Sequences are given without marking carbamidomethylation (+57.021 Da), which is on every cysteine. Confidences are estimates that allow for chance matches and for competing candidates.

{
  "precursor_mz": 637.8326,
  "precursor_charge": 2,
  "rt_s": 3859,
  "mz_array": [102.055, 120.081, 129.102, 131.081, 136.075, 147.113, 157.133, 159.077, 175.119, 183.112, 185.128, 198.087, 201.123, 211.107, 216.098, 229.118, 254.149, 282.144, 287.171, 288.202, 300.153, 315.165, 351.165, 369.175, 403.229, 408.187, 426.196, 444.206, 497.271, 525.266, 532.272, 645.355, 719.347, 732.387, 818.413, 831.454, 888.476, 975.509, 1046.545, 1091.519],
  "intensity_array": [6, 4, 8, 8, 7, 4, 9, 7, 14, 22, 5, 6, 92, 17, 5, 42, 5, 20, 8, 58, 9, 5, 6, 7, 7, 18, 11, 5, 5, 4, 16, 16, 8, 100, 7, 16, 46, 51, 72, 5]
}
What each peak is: [(175.12, "y(1)"), (288.20, "y(2)"), (403.23, "y(3)"), (532.27, "y(4)"), (645.36, "y(5)"), (732.39, "y(6)"), (831.45, "y(7)"), (888.48, "y(8)"), (975.51, "y(9)"), (1046.55, "y(10)"), (229.12, "b(2)"), (300.15, "b(3)"), (444.21, "b(5)"), (211.11, "b(2)-18"), (282.14, "b(3)-18"), (369.18, "b(4)-18"), (426.20, "b(5)-18"), (525.27, "b(6)-18"), (102.06, "a(1)"), (201.12, "a(2)"), (131.08, "internal AS-28"), (159.08, "internal AS"), (198.09, "internal ASG-18"), (216.10, "internal ASG"), (315.17, "internal VASG")]
Best match: EVASGVSIEDIR
Conf.: secure
Modified residues: none
Calculated mass: 1273.6514 Da
Intensity explained: 84%
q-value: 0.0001
Precursor neutral mass: 1273.651 Da

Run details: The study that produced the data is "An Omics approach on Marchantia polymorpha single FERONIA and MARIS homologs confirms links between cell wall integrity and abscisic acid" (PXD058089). Derived from Marchantia polymorpha. Conditions of this sample: run type: fraction series; material: thallus with rhizoids; pooled conditions: Tak-1, Tak-2, Mpfer-1, Mpmri-1; extract: strong cation exchange fractionation; fraction: SCX fraction 5. Peptides were produced with trypsin as the protease. Acquisition details: instrument Q Exactive Plus, fragmentation HCD.